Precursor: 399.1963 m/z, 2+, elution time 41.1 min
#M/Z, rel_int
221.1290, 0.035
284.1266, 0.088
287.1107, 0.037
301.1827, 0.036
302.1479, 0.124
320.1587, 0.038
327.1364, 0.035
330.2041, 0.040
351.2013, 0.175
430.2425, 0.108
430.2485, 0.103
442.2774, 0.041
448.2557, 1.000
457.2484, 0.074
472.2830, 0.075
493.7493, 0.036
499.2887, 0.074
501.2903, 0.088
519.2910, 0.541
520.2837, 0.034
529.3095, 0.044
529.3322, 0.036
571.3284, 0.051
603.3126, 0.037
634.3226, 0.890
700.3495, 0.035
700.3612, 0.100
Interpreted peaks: 284.1266 -> int DAP | 302.1479 -> int PFG | 351.2013 -> y3 | 430.2425 -> y4-H2O | 448.2557 -> y4 | 519.2910 -> y5 | 634.3226 -> y6
Candidate peptides: {"YDAPFGK": 0.98}
Molecular formula: C38H52N8O11
Share of listed intensity explained: 74%
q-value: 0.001
Order not shown by the fragments: F5-K7

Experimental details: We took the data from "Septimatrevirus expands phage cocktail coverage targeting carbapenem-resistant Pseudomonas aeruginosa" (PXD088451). Proteins were proteolysed with trypsin. The mass spectrometer used for acquisition was timsTOF HT.